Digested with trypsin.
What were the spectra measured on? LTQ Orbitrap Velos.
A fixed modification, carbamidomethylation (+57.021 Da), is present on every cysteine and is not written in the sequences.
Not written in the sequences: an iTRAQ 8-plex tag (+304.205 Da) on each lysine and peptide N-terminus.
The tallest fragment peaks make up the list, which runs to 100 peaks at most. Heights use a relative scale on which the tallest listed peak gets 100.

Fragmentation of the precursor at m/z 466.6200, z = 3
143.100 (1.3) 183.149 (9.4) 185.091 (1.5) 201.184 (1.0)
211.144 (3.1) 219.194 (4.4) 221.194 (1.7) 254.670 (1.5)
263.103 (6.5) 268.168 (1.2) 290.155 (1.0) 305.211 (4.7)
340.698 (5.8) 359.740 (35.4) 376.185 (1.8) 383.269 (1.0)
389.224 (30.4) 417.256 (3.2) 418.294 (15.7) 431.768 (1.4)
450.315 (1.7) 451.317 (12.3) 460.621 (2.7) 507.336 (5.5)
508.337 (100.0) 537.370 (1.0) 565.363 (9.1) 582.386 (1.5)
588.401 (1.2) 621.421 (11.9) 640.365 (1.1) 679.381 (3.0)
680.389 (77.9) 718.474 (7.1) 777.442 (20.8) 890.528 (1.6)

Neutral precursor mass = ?
1396.838 Da = 3 × (m/z − 1.00728).

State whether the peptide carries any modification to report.
Modifications to report: none.

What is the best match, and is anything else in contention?
LFDPIGK, 90%

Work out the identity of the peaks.
| m/z | ion |
|---|---|
| 451.317 | y1 +K |
| 508.337 | y2 +G |
| 254.670 | y2++ |
| 621.421 | y3 +I |
| 718.474 | y4 +P |
| 359.740 | y4++ |
| 417.256 | y5++ +D |
| 418.294 | b1 +L |
| 565.363 | b2 +F |
| 680.389 | b3 +D |
| 777.442 | b4 +P |
| 890.528 | b5 +I |
| 537.370 | a2 |
| 460.621 | p-H2O+++ |
| 183.149 | internal PI-CO |
| 211.144 | internal PI |
| 263.103 | internal FD |
| 305.211 | intact tag |

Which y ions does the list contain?
y1, y2, y3, y4 and y5.

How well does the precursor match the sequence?
The theoretical m/z is 466.6253, which gives an error of -11.3 ppm.

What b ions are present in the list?
b1, b2, b3, b4 and b5.